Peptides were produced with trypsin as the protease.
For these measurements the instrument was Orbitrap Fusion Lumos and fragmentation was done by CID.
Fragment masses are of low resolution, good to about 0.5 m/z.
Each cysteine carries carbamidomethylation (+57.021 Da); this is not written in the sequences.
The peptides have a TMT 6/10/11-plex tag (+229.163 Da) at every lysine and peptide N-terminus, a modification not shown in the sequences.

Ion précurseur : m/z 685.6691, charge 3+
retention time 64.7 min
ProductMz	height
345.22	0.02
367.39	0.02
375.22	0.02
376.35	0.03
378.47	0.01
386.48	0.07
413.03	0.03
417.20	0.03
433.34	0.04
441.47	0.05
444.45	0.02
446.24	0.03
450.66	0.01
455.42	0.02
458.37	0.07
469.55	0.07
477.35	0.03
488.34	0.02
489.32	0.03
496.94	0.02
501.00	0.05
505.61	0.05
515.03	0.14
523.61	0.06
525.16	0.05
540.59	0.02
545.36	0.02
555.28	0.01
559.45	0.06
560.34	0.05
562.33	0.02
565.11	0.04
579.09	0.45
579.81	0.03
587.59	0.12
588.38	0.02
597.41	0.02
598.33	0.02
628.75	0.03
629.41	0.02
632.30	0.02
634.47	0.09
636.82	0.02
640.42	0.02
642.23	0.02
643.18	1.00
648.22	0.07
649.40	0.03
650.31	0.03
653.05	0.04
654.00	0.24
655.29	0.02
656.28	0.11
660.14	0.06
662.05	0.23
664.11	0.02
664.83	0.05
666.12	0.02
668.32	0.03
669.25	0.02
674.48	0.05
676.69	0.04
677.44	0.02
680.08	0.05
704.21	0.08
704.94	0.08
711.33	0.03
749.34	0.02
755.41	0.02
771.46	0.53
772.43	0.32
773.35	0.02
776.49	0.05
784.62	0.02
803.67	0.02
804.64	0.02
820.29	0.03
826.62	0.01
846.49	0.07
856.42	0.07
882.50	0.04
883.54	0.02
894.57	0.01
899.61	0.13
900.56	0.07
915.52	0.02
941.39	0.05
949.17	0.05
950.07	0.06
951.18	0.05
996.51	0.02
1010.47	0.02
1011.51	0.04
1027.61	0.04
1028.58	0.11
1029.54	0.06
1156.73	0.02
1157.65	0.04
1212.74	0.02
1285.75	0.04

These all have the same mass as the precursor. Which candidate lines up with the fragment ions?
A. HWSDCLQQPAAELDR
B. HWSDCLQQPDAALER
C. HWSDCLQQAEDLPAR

Choice B, HWSDCLQQPDAALER.

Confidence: 0.99
Peak annotations: 417.20 -> y_3; 559.45 -> y_5; 674.48 -> y_6; 771.46 -> y_7; 386.48 -> y_7 2+; 899.61 -> y_8; 1027.61 -> y_9; 640.42 -> b_3; 1028.58 -> b_6; 1156.73 -> b_7; 579.09 -> b_7 2+; 643.18 -> b_8 2+; 656.28 -> y_6-H2O; 772.43 -> y_7 13C; 900.56 -> y_8 13C; 1029.54 -> b_6 13C